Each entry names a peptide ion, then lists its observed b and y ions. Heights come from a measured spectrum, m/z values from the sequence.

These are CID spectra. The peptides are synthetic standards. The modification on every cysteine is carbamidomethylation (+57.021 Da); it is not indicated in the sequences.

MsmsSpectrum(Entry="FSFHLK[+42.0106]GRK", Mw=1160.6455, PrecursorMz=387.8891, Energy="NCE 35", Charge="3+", peak_list=[(643.425, 2, "y5+"), (530.341, 2, "y4+"), (519.235, 2, "b4+"), (508.277, 100, "b8++"), (464.280, 85, "y7++"), (382.176, 16, "b3+"), (360.235, 3, "y3+"), (322.216, 6, "y5++"), (260.121, 2, "b4++"), (235.108, 10, "b2+"), (147.113, 2, "y1+")])

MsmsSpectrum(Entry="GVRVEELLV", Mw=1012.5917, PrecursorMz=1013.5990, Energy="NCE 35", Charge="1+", peak_list=[(896.520, 100, "b8+"), (783.436, 19, "b7+"), (541.309, 2, "b5+"), (473.297, 3, "y4+")])

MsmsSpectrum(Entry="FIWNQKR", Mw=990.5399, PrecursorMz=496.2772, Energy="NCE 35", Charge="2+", peak_list=[(844.479, 1, "y6+"), (817.436, 1, "b6+"), (731.395, 100, "y5+"), (689.341, 3, "b5+"), (561.282, 2, "b4+"), (545.315, 25, "y4+"), (447.239, 3, "b3+"), (431.272, 8, "y3+"), (422.743, 17, "y6++"), (366.201, 79, "y5++"), (303.214, 5, "y2+"), (261.160, 11, "b2+"), (175.119, 5, "y1+")])